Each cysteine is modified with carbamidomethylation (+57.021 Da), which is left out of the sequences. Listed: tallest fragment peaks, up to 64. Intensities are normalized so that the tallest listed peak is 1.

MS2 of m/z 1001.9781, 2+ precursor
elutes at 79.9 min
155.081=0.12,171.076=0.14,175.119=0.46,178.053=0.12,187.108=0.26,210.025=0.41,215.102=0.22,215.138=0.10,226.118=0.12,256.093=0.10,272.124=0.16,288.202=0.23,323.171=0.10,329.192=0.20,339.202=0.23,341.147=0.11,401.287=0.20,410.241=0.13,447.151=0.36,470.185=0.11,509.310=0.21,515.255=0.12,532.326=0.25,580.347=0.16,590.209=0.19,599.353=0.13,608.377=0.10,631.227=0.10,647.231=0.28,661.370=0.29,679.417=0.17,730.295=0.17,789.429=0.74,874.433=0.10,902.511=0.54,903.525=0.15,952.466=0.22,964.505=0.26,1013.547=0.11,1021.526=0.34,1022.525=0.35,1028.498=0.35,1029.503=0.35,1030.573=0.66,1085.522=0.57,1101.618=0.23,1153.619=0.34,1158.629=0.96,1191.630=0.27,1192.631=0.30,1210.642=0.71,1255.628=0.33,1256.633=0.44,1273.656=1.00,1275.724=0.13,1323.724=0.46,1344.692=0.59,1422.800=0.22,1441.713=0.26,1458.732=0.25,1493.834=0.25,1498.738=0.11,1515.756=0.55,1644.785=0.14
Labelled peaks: 175.119 -> y1, 288.202 -> y2, 401.287 -> y3, 532.326 -> y4, 661.370 -> y5, 789.429 -> y6, 902.511 -> y7, 1030.573 -> y8, 1158.629 -> y10, 1273.656 -> y11, 1344.692 -> y12, 1458.732 -> y13, 1515.756 -> y14, 1644.785 -> y15, 215.102 -> b2, 272.124 -> b3, 730.295 -> b8, 1013.547 -> y8-NH3, 1256.633 -> y11-NH3, 1441.713 -> y13-NH3, 1498.738 -> y14-NH3, 341.147 -> b4-H2O, 470.185 -> b5-H2O, 187.108 -> a2
Candidate: DVGSEGNADGAQIQEMLLR (high)
Mods: none
Elemental formula: C81H135N25O32S
Monoisotopic mass: 2001.9426 Da
Precursor error: -0.5 ppm
Cleavages seen: 16 of 18
Precursor neutral mass: 2001.942 Da
Order taken from the database: D1-V2, G10-A11

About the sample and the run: The origin of the sample is Homo sapiens. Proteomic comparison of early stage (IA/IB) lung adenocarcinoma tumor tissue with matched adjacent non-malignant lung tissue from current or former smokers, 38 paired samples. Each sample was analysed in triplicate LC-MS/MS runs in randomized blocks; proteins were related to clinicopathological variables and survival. Recorded for this sample: material: lung tissue; clinical group: adjacent non-malignant lung tissue; method: nanoLC-MS/MS, Q Exactive Plus, data-dependent, label-free. The technique used to fragment the peptides was HCD.